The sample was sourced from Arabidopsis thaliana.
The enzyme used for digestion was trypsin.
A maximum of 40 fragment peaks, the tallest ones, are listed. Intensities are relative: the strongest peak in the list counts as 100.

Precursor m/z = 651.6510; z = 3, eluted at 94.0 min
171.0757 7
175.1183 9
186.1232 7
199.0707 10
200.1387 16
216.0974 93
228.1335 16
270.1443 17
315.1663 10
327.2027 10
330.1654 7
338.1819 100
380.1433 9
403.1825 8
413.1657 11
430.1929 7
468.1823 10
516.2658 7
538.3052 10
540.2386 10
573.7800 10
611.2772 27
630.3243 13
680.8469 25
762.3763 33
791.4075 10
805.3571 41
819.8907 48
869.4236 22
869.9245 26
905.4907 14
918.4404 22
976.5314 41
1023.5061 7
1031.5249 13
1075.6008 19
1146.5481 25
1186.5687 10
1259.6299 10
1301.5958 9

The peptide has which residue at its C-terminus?
Arginine, R.

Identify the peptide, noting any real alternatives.
TNVDYTIDLLH[Carbamidomethyl]ASDYR, highly likely, 90%

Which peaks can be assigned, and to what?
y1 175.1183, b2-NH3 199.0707, b2 216.0974, b3 315.1663, internal-TID 330.1654, y2 338.1819, internal-DYT 380.1433, y6 2+ 403.1825, b4-NH3 413.1657, b4 430.1929, internal-H[Carbamidomethyl]ASD 468.1823, y8 2+ 516.2658, y4 540.2386, y9 2+ 573.7800, y5 611.2772, y10 2+ 630.3243, y11 2+ 680.8469, y12 2+ 762.3763, y6 805.3571, y13 2+ 819.8907, y14 2+ 869.4236, y14 2+ isotope 869.9245, y7 918.4404, y8 1031.5249, y9 1146.5481, y10 1259.6299

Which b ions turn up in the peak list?
b2, b3 and b4.

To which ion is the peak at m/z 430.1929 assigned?
It is b4 at m/z 430.1929: the first 4 residues (TNVD), charge 1+.